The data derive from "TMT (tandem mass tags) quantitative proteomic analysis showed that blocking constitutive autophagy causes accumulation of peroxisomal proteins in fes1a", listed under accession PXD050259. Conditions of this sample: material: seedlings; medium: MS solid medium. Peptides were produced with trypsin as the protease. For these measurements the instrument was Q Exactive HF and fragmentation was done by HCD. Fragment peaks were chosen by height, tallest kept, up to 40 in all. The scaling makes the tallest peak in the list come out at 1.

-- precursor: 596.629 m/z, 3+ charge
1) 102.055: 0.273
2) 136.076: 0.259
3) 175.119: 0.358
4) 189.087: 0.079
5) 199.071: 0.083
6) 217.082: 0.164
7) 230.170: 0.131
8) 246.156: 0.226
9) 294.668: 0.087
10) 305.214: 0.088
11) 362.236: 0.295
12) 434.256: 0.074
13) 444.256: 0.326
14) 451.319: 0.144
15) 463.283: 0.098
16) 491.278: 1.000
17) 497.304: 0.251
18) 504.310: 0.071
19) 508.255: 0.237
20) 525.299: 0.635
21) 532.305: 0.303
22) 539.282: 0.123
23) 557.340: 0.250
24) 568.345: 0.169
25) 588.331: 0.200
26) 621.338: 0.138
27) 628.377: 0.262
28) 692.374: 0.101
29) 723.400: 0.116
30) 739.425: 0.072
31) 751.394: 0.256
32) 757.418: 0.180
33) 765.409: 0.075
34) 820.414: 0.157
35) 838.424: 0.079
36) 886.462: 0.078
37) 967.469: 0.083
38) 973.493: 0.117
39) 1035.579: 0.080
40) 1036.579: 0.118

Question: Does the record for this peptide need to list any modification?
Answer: Modified: yes (a TMTpro tag on the N-terminus and oxidation on M12).

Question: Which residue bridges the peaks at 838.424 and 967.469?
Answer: The difference is 129.045, which corresponds to glutamate (E), residue mass 129.043.

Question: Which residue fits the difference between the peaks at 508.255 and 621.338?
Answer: Observed difference: 113.083. Matching residue: leucine or isoleucine (L/I). Residue mass: 113.084.

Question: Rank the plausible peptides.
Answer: (+304.21)-GEPYSEEAISVM(+15.99)R (high)

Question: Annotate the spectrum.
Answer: 175.119 y1, 508.255 y4, 621.338 y5, 692.374 y6, 362.236 b1, 491.278 b2, 588.331 b3, 751.394 b4, 838.424 b5, 967.469 b6, 444.256 y4-CH4SO, 557.340 y5-CH4SO, 628.377 y6-CH4SO, 757.418 y7-CH4SO, 886.462 y8-CH4SO, 973.493 y9-CH4SO, 820.414 b5-H2O, 463.283 a2, 723.400 a4, 189.087 int. SE-CO, 199.071 int. SE-H2O, 217.082 int. SE, 102.055 immonium E, 136.076 immonium Y, 305.214 intact tag

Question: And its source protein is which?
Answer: Ribonuclease TUDOR 1 (TSN1, Q8VZG7), residues 626 to 638; the same sequence is also encoded elsewhere (other genes: 2).